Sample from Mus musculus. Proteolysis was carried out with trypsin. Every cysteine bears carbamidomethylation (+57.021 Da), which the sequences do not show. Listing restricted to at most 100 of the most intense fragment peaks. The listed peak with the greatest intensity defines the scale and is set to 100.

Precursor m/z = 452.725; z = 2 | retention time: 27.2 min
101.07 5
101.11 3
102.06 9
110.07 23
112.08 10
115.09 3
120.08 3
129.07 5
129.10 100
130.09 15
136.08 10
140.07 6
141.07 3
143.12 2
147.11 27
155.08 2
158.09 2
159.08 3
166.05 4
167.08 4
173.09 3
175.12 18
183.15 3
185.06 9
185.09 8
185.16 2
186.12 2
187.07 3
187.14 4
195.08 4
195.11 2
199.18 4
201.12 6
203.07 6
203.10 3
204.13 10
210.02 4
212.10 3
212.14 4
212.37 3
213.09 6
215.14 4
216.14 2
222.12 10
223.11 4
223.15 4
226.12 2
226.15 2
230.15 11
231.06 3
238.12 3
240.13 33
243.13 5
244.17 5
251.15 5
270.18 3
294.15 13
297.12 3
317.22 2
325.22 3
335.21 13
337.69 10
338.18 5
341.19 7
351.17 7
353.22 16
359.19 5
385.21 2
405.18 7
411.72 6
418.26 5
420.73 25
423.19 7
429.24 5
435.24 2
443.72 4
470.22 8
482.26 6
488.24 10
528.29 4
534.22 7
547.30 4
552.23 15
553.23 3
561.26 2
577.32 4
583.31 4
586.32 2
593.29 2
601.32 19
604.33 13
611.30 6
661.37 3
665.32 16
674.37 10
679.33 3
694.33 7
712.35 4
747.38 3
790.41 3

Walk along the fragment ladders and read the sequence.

The precursor is at m/z 452.725, its charge is 2+, and its neutral mass is 903.435 Da.

y series from the C-terminal end, starting value H2O + H+ (19.018):
y1 147.11: +128.09 = K
y2 294.15: +147.04 = M(+15.99)
y3 423.19: +129.04 = E
y4 552.23: +129.04 = E
y5 665.32: +113.09 = L/I
Final y -> MH+: 239.12 = a gap, left open

In the b series, reading runs from the N-terminus and begins at a proton (1.007):
b(n) 240.13: +239.12 = a gap, left open
b(n) 353.22: +113.09 = L/I
b(n) 482.26: +129.04 = E
b(n) 611.30: +129.04 = E
Remaining mass between the last b ion and MH+ - H2O: 275.13 = a gap that fits F + Q, or K + M(+15.99) (order open)

That gives <239.12>LEEM[+15.9949]K; these steps do not settle the rest. Read L as L or I.

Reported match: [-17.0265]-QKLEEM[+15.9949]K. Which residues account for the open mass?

Gap 239.12 -> [-17.0265]-QK (239.127)
Calculated mass 903.437 Da; observed 903.435 Da.

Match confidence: very high
Ion assignments: 101.07 = Imm-Q, 101.11 = Imm-K, 102.06 = Imm-E, 129.10 = y1-H2O+, 130.09 = y1-NH3+, 147.11 = y1+, 212.14 = a2+, 222.12 = b2-H2O+, 223.11 = b2-NH3+, 230.15 = y2-CH4SO+, 240.13 = b2+, 294.15 = y2+, 325.22 = a3+, 335.21 = b3-H2O+, 353.22 = b3+, 359.19 = y3-CH4SO+, 405.18 = y3-H2O+, 420.73 = parent-CH4SO++, 423.19 = y3+, 443.72 = parent-H2O++, 482.26 = b4+, 488.24 = y4-CH4SO+, 534.22 = y4-H2O+, 552.23 = y4+, 583.31 = a5+, 593.29 = b5-H2O+, 601.32 = y5-CH4SO+, 611.30 = b5+, 665.32 = y5+, 694.33 = b6-CH4SO+